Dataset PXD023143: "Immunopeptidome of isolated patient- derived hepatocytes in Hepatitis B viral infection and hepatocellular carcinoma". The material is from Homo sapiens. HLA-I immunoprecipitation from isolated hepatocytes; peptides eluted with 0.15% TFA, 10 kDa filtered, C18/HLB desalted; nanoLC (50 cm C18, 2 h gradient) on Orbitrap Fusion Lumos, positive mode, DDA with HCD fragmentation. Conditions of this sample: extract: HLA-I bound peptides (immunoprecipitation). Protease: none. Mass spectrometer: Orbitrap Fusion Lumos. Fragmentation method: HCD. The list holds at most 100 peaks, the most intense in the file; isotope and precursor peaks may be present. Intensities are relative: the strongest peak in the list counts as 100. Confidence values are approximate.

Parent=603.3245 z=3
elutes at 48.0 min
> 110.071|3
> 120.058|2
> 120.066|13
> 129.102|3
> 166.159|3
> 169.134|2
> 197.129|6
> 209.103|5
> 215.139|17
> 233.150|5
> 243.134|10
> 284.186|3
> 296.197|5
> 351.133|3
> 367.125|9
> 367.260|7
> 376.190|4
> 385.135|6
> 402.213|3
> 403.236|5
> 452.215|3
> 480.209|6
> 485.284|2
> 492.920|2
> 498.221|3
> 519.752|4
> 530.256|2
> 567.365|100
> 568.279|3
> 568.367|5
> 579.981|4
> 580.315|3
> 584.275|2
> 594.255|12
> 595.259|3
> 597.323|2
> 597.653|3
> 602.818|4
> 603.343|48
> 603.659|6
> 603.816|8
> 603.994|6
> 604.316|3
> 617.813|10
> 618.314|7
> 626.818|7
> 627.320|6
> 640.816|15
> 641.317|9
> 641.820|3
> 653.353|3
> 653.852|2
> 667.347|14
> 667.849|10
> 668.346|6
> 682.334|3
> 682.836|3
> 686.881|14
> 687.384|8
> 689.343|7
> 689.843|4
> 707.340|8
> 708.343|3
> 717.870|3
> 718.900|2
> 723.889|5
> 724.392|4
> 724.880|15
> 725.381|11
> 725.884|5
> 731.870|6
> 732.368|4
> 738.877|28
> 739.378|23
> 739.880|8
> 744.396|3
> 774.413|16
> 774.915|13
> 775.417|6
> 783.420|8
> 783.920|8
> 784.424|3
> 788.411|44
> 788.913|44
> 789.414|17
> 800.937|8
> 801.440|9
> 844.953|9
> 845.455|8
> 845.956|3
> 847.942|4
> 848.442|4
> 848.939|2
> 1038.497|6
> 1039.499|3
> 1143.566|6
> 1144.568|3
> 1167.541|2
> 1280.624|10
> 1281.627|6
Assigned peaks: y(1) +T (120.07) | y(2) +L (233.15) | y(13)++ (718.90) | y(14)++ +E (783.42) | y(15)++ +E (847.94) | b(2) +LE (243.13) | b(10) (1143.57) | b(11) +H (1280.62) | b(11)++ (640.82) | b(12)++ +P (689.34) | b(13)++ +V (738.88) | b(14)++ +V (788.41) | b(15)++ +L (844.95) | y(14)-H2O++ (774.41) | a(2) (215.14) | precursor-H2O+++ (597.32) | precursor-NH3+++ (597.65) | internal PVV (296.20) | imm H (110.07) | b(11)++ isotope (641.32) | b(11)++ 2nd isotope (641.82) | b(12)++ isotope (689.84) | b(13)++ isotope (739.38) | b(13)++ 2nd isotope (739.88) | y(14)-H2O++ isotope (774.92) | y(14)-H2O++ 2nd isotope (775.42) | y(14)++ isotope (783.92) | y(14)++ 2nd isotope (784.42) | b(14)++ isotope (788.91) | b(14)++ 2nd isotope (789.41) | b(15)++ isotope (845.46) | b(15)++ 2nd isotope (845.96) | y(15)++ isotope (848.44) | y(15)++ 2nd isotope (848.94) | b(10) isotope (1144.57) | b(11) isotope (1281.63)
Proposed peptides: {"LEEATRVSQEHPVVLT": 0.99}
Modifications: none
Calculated monoisotopic mass: 1806.9476 Da
Intensity explained: 44%
Bonds covered: 9 of 15
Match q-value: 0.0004
Protein's organism: Homo sapiens
Precursor neutral mass: 1806.952 Da